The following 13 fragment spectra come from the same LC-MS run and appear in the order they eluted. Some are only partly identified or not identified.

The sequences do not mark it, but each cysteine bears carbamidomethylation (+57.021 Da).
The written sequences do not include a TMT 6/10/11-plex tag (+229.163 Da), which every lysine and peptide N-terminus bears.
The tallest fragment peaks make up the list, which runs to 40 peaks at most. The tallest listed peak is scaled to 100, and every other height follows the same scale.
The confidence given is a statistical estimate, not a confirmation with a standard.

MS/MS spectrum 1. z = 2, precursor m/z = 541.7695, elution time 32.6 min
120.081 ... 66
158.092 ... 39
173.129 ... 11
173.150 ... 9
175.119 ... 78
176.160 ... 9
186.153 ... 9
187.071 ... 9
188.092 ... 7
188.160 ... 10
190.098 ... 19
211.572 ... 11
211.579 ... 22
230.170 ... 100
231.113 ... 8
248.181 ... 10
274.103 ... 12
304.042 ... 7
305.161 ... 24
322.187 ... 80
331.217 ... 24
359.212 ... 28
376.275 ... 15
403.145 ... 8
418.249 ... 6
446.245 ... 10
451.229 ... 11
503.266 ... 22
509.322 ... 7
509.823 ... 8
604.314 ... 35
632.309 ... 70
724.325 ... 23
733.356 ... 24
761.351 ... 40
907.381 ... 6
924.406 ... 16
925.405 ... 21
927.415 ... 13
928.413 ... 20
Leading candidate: ESGEEFR (prob. 0.99)
Modifications: only the fixed ones; Mass error: +0.1 ppm; Precursor neutral mass: 1081.524 Da
Peak labels:
- intact tag, 230.170
- y2, 322.187
- y1, 175.119
- b4, 632.309
- Imm-F, 120.081
- b5, 761.351
- y1-NH3, 158.092
- a4, 604.314
- b1, 359.212
- a1, 331.217
- y2-NH3, 305.161
- a5, 733.356
- y6, 724.325
- b3, 503.266
- int(SGE), 274.103
- y3, 451.229
- b2, 446.245
- int(GE), 187.071
- int(SGEE), 403.145
- a2, 418.249

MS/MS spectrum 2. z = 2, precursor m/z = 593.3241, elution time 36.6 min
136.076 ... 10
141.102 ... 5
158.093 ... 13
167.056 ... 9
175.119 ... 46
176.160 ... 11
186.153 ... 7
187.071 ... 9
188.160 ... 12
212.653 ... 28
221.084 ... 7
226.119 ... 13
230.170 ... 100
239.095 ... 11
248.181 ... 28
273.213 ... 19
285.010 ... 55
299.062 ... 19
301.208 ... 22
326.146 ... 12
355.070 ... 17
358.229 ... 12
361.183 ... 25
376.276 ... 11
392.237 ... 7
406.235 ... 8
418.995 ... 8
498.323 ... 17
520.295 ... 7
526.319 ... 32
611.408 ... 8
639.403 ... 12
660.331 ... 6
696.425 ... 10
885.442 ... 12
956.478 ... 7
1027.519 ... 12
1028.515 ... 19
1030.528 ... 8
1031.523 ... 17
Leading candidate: AGPALGEGER (prob. 0.99)
Modifications: only the fixed ones; Mass error: -1.3 ppm; Precursor neutral mass: 1184.634 Da
Peak labels:
- intact tag, 230.170
- y1, 175.119
- b4, 526.319
- y3, 361.183
- b1, 301.208
- a1, 273.213
- a4, 498.323
- int(GPA), 226.119
- y1-NH3, 158.093
- b5, 639.403
- b2, 358.229
- y9, 885.442
- b6, 696.425
- a5, 611.408
- y6, 660.331

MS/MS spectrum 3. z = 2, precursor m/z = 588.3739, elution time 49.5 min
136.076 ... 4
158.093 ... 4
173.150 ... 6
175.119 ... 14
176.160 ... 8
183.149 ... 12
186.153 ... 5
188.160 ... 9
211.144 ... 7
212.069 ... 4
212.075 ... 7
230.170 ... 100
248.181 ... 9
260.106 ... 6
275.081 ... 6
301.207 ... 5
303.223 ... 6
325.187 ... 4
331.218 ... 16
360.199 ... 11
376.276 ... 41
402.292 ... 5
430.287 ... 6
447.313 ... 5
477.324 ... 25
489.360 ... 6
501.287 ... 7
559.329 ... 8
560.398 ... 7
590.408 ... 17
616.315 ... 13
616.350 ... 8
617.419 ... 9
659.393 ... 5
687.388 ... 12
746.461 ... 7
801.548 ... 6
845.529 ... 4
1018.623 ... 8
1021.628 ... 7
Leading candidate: TVEGALK (prob. 0.99)
Modifications: only the fixed ones; Mass error: +0.4 ppm; Precursor neutral mass: 1174.733 Da
Peak labels:
- intact tag, 230.170
- y1, 376.276
- b1, 331.218
- b5, 687.388
- y4, 617.419
- b3, 559.329
- b4, 616.350
- y3, 560.398
- y5, 746.461
- a1, 303.223
- y2, 489.360
- b2, 430.287
- a5, 659.393
- a2, 402.292
- y6, 845.529

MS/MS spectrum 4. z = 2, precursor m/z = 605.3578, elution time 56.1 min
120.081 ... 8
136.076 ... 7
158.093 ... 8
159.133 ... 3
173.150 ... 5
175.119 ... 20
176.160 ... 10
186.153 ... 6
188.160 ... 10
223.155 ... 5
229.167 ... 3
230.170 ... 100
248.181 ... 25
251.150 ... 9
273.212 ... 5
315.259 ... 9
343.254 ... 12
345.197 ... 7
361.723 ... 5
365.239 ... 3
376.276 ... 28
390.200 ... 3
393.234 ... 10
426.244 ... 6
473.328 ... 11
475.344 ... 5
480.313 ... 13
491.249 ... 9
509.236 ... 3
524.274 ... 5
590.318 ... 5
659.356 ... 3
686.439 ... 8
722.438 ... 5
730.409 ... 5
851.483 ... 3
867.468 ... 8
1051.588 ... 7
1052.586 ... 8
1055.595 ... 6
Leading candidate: IHLEELAR (prob. 0.90)
Modifications: only the fixed ones; Mass error: -5.8 ppm; Precursor neutral mass: 1208.701 Da
Peak labels:
- intact tag, 230.170
- y1, 175.119
- b2, 480.313
- b1, 343.254
- a1, 315.259
- y7, 867.468
- y1-NH3, 158.093
- b5^2, 426.244
- b4, 722.438
- b4^2, 361.723
- y6, 730.409
- b5, 851.483
- int(HLEE), 509.236

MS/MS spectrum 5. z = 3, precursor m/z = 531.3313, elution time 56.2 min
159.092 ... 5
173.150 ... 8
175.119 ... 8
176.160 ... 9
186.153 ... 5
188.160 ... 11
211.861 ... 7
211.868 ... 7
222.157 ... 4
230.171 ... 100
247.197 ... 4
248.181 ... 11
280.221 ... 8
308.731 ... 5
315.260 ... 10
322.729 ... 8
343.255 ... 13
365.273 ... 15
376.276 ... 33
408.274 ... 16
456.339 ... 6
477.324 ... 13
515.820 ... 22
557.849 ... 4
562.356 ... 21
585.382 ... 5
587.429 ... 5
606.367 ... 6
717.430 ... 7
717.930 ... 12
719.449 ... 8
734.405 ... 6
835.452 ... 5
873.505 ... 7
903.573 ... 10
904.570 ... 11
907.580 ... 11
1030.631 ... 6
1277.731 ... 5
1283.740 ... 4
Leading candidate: KGITGDWK (prob. 0.95)
Modifications: only the fixed ones; Mass error: +1.2 ppm; Precursor neutral mass: 1590.972 Da
Peak labels:
- intact tag, 230.171
- y1, 376.276
- b6^2, 515.820
- y2, 562.356
- b2^2, 322.729
- y4, 734.405
- b6, 1030.631
- b1, 587.429
- Imm-W, 159.092
- y5, 835.452

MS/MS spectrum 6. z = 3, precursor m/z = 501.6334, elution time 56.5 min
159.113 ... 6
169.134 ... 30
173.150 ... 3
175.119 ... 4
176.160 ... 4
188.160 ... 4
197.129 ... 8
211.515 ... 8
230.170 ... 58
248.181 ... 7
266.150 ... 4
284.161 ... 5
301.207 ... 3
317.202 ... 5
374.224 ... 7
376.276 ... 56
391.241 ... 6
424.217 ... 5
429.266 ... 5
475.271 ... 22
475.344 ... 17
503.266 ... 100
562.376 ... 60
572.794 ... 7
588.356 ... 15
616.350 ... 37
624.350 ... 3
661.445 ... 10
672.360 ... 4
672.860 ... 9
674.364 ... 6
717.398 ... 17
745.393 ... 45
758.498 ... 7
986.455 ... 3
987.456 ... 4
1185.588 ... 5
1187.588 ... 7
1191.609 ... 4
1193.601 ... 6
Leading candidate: SGEIEPVSVK (prob. 0.99)
Modifications: only the fixed ones; Mass error: +1.7 ppm; Precursor neutral mass: 1501.878 Da
Peak labels:
- b3, 503.266
- y3, 562.376
- intact tag, 230.170
- y1, 376.276
- b5, 745.393
- b4, 616.350
- int(PV-CO), 169.134
- a3, 475.271
- y2, 475.344
- a5, 717.398
- a4, 588.356
- y4, 661.445
- int(PV), 197.129
- b2, 374.224
- y5, 758.498
- b1, 317.202
- int(PVS), 284.161
- int(PVS-H2O), 266.150

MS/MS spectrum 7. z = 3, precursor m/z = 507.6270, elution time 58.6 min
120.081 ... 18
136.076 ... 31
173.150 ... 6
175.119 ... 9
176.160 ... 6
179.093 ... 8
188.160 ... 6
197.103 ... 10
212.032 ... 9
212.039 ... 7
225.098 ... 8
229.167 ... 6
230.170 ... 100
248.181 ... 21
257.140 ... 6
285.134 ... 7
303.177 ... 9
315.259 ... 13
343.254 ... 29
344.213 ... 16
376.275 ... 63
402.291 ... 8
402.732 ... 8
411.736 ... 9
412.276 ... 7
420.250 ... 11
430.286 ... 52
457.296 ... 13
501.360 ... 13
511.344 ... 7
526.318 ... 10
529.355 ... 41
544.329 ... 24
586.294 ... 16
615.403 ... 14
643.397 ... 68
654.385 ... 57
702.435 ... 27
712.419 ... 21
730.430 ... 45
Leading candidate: LSVNSHFMK (prob. 0.99)
Modifications: only the fixed ones; Mass error: +0.3 ppm; Precursor neutral mass: 1519.859 Da
Peak labels:
- intact tag, 230.170
- b4, 643.397
- y1, 376.275
- y3, 654.385
- b2, 430.286
- b5, 730.430
- b3, 529.355
- b1, 343.254
- a5, 702.435
- b5-H2O, 712.419
- Imm-F, 120.081
- a4, 615.403
- a3, 501.360
- a1, 315.259
- int(SH-CO), 197.103
- int(SH), 225.098
- a2, 402.291
- int(HF), 285.134
- b3-H2O, 511.344
- b2-H2O, 412.276
- int(HF-CO), 257.140

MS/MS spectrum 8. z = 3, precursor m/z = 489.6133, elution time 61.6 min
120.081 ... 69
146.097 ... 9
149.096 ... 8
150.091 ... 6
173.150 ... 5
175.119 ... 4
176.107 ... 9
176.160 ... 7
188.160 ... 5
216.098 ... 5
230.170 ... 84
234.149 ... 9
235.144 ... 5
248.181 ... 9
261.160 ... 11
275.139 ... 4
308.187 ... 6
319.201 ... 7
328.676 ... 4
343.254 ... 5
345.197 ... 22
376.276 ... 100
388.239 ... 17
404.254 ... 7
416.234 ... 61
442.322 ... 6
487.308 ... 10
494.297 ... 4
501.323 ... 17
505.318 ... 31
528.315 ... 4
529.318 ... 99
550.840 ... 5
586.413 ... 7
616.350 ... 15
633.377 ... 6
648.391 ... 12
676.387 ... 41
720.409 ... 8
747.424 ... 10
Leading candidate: DALFASQEK (prob. 0.99)
Modifications: only the fixed ones; Mass error: -0.1 ppm; Precursor neutral mass: 1465.818 Da
Peak labels:
- y1, 376.276
- b3, 529.318
- intact tag, 230.170
- Imm-F, 120.081
- b2, 416.234
- b4, 676.387
- y2, 505.318
- b1, 345.197
- a3, 501.323
- a2, 388.239
- y3-NH3, 616.350
- a4, 648.391
- int(LF), 261.160
- b5, 747.424
- y2-H2O, 487.308
- y4, 720.409
- y3-H2O^2, 308.187
- y3, 633.377
- int(SQ), 216.098

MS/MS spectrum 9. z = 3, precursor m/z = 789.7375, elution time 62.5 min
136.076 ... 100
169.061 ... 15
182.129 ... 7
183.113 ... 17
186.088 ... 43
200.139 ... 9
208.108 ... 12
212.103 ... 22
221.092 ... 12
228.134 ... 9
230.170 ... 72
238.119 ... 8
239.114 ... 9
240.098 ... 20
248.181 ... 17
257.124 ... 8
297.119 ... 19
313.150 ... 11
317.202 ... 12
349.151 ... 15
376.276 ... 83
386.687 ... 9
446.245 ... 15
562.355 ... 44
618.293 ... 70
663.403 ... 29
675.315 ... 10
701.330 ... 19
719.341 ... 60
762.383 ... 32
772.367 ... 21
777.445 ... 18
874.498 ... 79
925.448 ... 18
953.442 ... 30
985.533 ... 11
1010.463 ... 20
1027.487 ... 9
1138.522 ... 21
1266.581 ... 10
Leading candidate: SEGDTAYGQQVQPNTWK (prob. 0.99)
Modifications: only the fixed ones; Mass error: -0.1 ppm; Precursor neutral mass: 2366.191 Da
Peak labels:
- Imm-Y, 136.076
- y1, 376.276
- y5, 874.498
- intact tag, 230.170
- b4, 618.293
- b5, 719.341
- y2, 562.355
- int(GQ), 186.088
- b7, 953.442
- y3, 663.403
- int(PN), 212.103
- b9, 1138.522
- b6-H2O, 772.367
- b8, 1010.463
- b5-H2O, 701.330
- a7, 925.448
- y4, 777.445
- int(YGQ), 349.151
- b2, 446.245
- b1, 317.202
- int(YG), 221.092
- int(PNT), 313.150
- y6-NH3, 985.533
- b10, 1266.581
- int(QV), 228.134
- int(QV-CO), 200.139
- int(QQ), 257.124

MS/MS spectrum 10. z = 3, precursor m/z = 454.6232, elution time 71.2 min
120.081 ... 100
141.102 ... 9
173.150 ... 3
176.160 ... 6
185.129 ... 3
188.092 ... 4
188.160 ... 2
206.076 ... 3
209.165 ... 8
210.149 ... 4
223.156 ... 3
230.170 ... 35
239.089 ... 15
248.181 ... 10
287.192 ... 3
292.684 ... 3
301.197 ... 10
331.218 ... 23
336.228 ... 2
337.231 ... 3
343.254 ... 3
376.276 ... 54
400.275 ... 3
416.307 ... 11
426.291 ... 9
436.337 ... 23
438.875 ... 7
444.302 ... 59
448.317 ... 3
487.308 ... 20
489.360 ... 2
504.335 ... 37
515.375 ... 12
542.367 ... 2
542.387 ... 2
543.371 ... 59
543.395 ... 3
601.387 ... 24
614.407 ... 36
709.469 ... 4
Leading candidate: TLVAFPQK (prob. 0.99)
Modifications: only the fixed ones; Mass error: -0.5 ppm; Precursor neutral mass: 1360.848 Da
Peak labels:
- Imm-F, 120.081
- b3, 543.371
- b2, 444.302
- y1, 376.276
- y2, 504.335
- b4, 614.407
- intact tag, 230.170
- y3, 601.387
- b1, 331.218
- y2-NH3, 487.308
- a3, 515.375
- a2, 416.307
- y3^2, 301.197
- b2-H2O, 426.291
- y3-NH3^2, 292.684

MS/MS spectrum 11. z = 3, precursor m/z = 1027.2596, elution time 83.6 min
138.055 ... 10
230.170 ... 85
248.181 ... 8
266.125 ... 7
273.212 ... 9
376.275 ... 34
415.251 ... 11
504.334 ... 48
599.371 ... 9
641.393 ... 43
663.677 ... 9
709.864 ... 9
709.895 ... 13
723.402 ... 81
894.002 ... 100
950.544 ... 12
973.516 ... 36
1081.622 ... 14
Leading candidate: AGGLATTGDKDILDIVPTEIHQK (prob. 0.90)
Modifications: only the fixed ones; Mass error: +1.2 ppm; Precursor neutral mass: 3078.757 Da
Peak labels:
- b14^2, 894.002
- intact tag, 230.170
- b11^2, 723.402
- y2, 504.334
- y3, 641.393
- b9, 973.516
- y1, 376.275
- y7, 1081.622
- b15^2, 950.544
- b3, 415.251
- a1, 273.212
- b5, 599.371
- int(HQ), 266.125

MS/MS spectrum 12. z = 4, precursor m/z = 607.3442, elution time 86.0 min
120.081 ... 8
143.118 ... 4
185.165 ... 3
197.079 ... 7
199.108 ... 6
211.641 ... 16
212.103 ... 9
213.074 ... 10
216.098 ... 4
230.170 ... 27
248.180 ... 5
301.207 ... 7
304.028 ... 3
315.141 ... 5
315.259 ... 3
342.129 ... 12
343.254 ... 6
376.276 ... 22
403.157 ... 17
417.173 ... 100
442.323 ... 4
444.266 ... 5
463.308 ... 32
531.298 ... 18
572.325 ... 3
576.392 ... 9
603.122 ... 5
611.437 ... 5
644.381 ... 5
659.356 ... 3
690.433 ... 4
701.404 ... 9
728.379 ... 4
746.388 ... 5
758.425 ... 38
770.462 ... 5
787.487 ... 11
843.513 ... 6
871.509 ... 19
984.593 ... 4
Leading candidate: ATEIGGILVNTPEDPNLSK (prob. 0.99)
Modifications: only the fixed ones; Mass error: +0.3 ppm; Precursor neutral mass: 2425.348 Da
Peak labels:
- b6, 758.425
- y2, 463.308
- intact tag, 230.170
- y1, 376.276
- b7, 871.509
- b3, 531.298
- int(PED), 342.129
- y5, 787.487
- y3, 576.392
- b5, 701.404
- b1, 301.207
- a7, 843.513
- y5-NH3, 770.462
- b4, 644.381
- b8, 984.593
- y4, 690.433

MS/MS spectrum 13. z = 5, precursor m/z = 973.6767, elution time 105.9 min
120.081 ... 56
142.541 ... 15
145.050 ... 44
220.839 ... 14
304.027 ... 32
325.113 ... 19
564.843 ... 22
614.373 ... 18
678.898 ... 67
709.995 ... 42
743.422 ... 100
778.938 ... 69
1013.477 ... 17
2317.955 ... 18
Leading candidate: KLEQGNVEEAFQCADQILEGEVHLGGQEHFYMETQSVR (prob. 0.60); or another sequence or form (prob. 0.40)
Precursor neutral mass: 4863.347 Da
Peak labels:
- b9^2, 743.422
- b10^2, 778.938
- b8^2, 678.898
- Imm-F, 120.081
- b6^2, 564.843
- b7^2, 614.373
- y8, 1013.477

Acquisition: Derived from Mus musculus. Conditions of this sample: material: liver. The digesting enzyme was trypsin. Data acquired on Q Exactive HF.